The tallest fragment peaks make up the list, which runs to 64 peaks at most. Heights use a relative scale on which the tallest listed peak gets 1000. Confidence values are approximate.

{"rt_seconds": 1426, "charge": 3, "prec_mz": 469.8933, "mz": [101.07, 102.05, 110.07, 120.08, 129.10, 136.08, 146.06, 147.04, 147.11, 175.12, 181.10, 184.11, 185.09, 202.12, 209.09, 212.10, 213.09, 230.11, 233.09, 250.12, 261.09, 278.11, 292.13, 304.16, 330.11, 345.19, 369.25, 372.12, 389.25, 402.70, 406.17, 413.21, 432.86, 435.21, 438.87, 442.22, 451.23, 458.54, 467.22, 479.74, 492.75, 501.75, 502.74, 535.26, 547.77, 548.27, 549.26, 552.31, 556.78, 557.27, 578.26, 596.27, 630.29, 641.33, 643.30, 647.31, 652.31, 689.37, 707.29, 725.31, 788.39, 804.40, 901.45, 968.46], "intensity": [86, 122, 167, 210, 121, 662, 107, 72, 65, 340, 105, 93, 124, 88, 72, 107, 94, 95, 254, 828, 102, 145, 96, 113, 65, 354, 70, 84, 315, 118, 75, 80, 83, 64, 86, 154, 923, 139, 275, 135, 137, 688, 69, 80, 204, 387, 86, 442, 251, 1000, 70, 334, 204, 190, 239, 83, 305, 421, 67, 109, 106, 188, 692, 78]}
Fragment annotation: {"175.12": "y1 +R", "389.25": "y3 +TL", "552.31": "y4 +Y", "689.37": "y5 +H", "345.19": "y5^2", "804.40": "y6 +D", "901.45": "y7 +P", "451.23": "y7^2", "501.75": "y8^2 +T", "647.31": "y10^2 +YQ", "278.11": "b2 +NY", "406.17": "b3 +Q", "442.22": "y7-H2O^2", "492.75": "y8-H2O^2", "556.78": "y9-H2O^2", "557.27": "y9-NH3^2", "261.09": "b2-NH3", "250.12": "a2", "185.09": "internal-PD-CO", "202.12": "internal-QT-CO", "212.10": "internal-QT-H2O", "213.09": "internal-PD", "230.11": "internal-QT", "292.13": "internal-YQ", "101.07": "Imm-Q", "110.07": "Imm-H", "136.08": "Imm-Y"}
Assignment: NYQTPDHYTLR, almost certain, 99%
Modifications: none; Calculated monoisotopic mass: 1406.6579 Da; Backbone bonds with an ion: 9 of 10; Precursor neutral mass: 1406.658 Da; Stretches of unproven order: T9-L10

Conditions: Conditions of this sample: run type: standard; material: synthetic tryptic peptide pool. Measured on Orbitrap Fusion ETD (HCD). The peptides are synthetic standards.